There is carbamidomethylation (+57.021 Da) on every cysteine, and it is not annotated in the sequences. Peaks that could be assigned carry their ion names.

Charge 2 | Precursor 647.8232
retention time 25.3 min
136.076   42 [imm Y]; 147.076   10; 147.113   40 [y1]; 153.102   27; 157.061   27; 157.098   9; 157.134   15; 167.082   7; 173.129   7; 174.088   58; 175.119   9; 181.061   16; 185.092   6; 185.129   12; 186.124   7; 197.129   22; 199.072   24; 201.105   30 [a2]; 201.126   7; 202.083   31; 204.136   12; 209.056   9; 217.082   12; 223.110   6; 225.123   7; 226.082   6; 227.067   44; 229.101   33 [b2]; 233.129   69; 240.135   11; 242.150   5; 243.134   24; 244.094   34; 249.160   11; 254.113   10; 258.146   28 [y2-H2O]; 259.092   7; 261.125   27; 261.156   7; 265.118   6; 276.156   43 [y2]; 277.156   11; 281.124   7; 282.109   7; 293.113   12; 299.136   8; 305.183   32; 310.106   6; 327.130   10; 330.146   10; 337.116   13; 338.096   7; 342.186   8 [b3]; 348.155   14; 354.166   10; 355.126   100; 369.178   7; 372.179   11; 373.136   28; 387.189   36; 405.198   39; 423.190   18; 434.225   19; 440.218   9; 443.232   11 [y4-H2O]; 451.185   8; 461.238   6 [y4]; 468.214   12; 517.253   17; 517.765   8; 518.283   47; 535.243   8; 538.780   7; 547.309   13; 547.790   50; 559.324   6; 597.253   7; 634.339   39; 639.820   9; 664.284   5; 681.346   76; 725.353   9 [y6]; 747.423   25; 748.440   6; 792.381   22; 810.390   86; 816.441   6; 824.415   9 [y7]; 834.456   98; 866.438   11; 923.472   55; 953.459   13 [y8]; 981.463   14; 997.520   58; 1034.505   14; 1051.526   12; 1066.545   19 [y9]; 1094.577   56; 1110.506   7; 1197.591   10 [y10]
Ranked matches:
1) PMIEVTYQGEK [0.90]
Mods: none | Elemental formula: C57H91N13O19S | Theoretical neutral mass: 1293.6275 Da | Precursor error: +3.4 ppm | Share of listed intensity explained: 14% | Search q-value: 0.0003 | Neutral mass: 1293.632 Da

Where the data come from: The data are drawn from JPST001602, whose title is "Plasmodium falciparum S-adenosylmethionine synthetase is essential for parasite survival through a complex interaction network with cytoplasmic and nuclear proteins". Conditions of this sample: organism: Plasmodium falciparum; strain: NF54; extract: streptavidin pull-down of biotinylated proteins; method: nanoLC-MS/MS Orbitrap Exploris 480 DDA positive mode. Proteins were cut into peptides with trypsin. Fragmentation used: HCD.